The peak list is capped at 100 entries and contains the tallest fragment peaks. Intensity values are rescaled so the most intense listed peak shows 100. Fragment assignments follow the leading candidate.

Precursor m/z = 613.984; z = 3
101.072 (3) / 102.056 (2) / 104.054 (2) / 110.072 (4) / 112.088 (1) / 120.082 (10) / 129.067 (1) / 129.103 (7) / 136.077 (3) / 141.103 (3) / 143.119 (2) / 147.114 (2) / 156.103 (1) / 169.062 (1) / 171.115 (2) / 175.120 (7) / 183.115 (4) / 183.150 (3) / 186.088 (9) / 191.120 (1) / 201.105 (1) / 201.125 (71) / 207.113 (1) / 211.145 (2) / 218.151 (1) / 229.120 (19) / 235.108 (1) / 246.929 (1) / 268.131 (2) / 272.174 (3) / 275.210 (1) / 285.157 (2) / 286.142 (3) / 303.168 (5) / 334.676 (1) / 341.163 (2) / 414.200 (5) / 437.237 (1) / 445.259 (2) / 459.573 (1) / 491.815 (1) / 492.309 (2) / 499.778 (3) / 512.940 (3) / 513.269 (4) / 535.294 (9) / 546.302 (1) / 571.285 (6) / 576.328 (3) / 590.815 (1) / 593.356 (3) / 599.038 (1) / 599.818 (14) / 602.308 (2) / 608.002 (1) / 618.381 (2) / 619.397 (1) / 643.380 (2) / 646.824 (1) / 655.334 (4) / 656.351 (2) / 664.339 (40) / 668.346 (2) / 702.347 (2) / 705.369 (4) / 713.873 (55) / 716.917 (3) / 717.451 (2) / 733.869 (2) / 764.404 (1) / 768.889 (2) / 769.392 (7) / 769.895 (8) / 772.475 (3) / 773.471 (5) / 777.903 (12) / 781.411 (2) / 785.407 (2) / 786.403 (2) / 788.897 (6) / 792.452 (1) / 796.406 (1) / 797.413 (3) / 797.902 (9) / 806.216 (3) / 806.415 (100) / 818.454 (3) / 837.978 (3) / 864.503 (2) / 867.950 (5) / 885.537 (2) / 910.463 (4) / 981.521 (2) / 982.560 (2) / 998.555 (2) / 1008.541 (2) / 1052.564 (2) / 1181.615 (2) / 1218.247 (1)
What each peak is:
806.415,y13 2+
201.125,a2
713.873,y11 2+
664.339,y10 2+
229.120,b2
599.818,y9 2+
777.903,y12 2+
535.294,y8 2+
797.902,y13-NH3 2+
186.088,internal GQ
769.895,y12-NH3 2+ iso1
175.120,y1
769.392,y12-NH3 2+
414.200,b4
513.269,b5
705.369,y5-NH3
655.334,y10-H2O 2+
286.142,b3
499.778,y7 2+
576.328,y4-NH3
797.413,y13-H2O 2+
593.356,y4
101.072,immonium Q
136.077,immonium Y
818.454,y6-NH3
268.131,b3-H2O
981.521,y7-NH3
171.115,internal LG
285.157,internal GQV
1052.564,y8-NH3
102.056,immonium E
143.119,internal LG-CO
998.555,y7
235.108,internal AY
590.815,y9-H2O 2+
112.088,immonium R-NH3
207.113,internal AY-CO
Top candidate: DLGQVEEAYLEVYRR (0.99)
Modified residues: none; Matched intensity: 73%; Backbone bonds with an ion: 9 of 14; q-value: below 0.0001; From protein: Phosphoribosylaminoimidazole-succinocarboxamide synthase (purC, A0A8S0W7N9); Species: Acididesulfobacillus acetoxydans; Observed mass: 1838.930 Da; Order not shown by the fragments: D1-L2, Y9-E11, V12-R14

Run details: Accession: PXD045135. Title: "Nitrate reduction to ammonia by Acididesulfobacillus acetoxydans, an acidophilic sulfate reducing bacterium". Sample from Acididesulfobacillus acetoxydans. Sample conditions: strain: DSM 29876; material: cells; medium: anoxic basal medium with glycerol and yeast extract; time: mid-exponential phase; treatment: nitrate as electron acceptor (20 mM nitrate). Proteolysis: trypsin. Acquired on Orbitrap Exploris 480 with HCD.